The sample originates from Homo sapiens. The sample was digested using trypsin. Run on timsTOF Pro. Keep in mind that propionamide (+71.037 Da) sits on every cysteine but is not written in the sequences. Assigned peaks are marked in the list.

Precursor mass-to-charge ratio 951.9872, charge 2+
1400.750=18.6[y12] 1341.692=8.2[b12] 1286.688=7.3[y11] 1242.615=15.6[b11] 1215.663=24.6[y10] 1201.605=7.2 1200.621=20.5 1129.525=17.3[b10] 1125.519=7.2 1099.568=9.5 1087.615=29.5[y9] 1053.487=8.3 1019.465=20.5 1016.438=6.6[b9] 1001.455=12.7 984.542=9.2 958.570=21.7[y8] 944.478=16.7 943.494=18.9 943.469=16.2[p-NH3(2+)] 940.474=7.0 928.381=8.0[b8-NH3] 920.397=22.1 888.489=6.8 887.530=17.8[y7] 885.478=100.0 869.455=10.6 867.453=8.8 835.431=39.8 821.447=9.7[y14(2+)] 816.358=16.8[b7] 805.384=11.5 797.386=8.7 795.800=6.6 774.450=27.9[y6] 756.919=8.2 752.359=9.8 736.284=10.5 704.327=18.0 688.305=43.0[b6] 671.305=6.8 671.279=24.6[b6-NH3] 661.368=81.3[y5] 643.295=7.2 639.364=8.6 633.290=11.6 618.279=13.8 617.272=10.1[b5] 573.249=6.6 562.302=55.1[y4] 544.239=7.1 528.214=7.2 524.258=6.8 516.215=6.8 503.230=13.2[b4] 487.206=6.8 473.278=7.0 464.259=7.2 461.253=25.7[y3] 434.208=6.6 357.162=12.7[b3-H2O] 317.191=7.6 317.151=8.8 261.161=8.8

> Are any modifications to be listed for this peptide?
No, none to report.

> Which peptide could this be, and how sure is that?
  CSLQNAQEALIVTWQK, probability 0.99
Probable co-eluting peptide: GLLSDSMTDVPVDTGVAAR (2+, m/z 952.48): y3 = 317.19 | b7 = 704.33 | y9 = 885.48 | b9 = 920.40 | y10 = 984.54 | b10 = 1019.47 | y11 = 1099.57 | y12 = 1200.62